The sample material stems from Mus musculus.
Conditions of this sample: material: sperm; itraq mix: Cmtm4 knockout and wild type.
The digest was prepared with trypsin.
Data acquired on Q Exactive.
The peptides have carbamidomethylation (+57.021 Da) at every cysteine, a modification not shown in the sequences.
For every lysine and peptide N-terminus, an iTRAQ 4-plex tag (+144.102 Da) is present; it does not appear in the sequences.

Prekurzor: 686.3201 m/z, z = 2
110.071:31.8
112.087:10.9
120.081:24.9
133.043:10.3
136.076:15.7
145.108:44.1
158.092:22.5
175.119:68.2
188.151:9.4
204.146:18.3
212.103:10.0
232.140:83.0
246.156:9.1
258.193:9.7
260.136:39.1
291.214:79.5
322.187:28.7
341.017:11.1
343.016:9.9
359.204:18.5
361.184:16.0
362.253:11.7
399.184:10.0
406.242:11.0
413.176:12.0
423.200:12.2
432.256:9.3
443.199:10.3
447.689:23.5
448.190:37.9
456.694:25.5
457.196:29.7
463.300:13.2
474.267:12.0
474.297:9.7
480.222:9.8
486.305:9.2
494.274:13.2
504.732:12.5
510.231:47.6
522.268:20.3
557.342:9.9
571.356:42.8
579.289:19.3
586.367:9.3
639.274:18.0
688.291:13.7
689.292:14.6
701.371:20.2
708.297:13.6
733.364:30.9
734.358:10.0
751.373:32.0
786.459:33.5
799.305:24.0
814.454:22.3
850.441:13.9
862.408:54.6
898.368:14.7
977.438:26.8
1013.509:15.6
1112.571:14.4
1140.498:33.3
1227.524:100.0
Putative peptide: SYDECVLEGR
How sure: very strong
Mass error: -0.1 ppm; Bond coverage: 9 of 9; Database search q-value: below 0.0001
Fragment annotation:
ion	m/z
y1	175.119
y3	361.184
y4	474.267
y6	733.364
y7	862.408
y8	977.438
b1	232.140
b3	510.231
b4	639.274
b5	799.305
b6	898.368
b8	1140.498
y1-NH3	158.092
a1	204.146
imm(R-NH3)	112.087
imm(C(cam))	133.043
imm(Y)	136.076
intact tag	145.108